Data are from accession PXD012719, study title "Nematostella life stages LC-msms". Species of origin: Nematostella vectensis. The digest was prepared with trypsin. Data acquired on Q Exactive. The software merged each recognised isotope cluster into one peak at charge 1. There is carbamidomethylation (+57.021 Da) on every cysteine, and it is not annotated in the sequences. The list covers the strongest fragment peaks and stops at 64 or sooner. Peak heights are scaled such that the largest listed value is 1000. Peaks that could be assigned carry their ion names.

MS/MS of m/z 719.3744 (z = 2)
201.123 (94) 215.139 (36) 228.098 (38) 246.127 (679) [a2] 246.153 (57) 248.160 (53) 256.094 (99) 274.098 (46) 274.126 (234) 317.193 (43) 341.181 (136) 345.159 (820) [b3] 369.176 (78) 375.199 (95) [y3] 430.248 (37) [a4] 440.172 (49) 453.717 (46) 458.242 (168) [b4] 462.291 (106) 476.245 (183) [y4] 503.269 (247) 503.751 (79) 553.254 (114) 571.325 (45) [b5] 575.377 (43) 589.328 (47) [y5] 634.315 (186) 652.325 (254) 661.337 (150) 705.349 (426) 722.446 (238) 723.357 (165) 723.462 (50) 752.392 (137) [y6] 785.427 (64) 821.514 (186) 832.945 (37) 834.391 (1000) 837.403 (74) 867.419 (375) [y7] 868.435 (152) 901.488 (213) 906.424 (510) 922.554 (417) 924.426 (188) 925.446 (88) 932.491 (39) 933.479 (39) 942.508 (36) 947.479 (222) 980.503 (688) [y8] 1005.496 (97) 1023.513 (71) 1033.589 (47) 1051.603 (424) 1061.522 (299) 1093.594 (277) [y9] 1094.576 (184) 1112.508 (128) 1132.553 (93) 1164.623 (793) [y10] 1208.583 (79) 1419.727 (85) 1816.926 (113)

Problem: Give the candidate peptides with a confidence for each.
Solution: CLALLDYLTNNK (very high)

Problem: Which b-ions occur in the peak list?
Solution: b3, b4 and b5.

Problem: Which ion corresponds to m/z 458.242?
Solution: The peak at m/z 458.242 comes from b4, that is, the first 4 residues (CLAL), charge 1+.

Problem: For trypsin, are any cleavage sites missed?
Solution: It has none.